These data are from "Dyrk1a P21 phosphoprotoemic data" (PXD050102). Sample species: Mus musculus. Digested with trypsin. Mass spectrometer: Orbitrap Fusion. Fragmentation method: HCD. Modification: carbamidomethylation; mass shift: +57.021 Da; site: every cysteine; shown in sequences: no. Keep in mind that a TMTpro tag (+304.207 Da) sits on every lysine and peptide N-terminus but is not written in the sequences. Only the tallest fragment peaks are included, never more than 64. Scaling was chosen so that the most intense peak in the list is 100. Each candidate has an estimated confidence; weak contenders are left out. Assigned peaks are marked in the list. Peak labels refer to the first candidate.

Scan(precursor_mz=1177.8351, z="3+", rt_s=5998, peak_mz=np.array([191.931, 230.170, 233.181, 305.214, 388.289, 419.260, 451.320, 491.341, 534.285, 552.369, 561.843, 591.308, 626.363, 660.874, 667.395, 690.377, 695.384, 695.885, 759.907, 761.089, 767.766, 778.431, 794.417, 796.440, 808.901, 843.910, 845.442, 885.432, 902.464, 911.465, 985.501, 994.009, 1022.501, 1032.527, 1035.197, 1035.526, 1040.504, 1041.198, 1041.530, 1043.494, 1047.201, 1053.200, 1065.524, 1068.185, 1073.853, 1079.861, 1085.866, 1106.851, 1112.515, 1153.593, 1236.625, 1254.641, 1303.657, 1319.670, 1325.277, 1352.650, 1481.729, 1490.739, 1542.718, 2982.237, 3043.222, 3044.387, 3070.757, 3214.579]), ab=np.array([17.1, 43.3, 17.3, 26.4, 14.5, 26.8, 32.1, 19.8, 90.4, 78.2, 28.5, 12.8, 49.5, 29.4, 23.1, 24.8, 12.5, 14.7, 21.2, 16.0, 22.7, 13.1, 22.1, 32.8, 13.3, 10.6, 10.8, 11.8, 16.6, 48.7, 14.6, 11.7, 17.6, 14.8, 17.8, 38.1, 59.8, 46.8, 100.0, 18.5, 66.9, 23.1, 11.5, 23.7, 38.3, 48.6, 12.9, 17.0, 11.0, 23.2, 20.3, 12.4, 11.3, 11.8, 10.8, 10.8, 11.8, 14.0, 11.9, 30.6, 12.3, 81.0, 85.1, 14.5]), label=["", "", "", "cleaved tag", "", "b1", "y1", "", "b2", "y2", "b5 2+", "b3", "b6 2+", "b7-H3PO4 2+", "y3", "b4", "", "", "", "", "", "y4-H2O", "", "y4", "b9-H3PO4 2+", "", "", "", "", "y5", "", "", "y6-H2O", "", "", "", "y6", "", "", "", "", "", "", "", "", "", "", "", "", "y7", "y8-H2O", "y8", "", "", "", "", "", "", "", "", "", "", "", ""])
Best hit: NDGVKES(ph)S(ph)ES(ph)T(ph)NTTIEDEDTK, probability 30% or NDGVKES(ph)S(ph)ES(ph)TNT(ph)TIEDEDTK, probability 30% or NDGVKES(ph)S(ph)EST(ph)NT(ph)TIEDEDTK, probability 15% or NDGVKES(ph)S(ph)ES(ph)TNTT(ph)IEDEDTK, probability 5%
Positional isomers that this scan does not fully resolve.
Precursor neutral mass: 3530.483 Da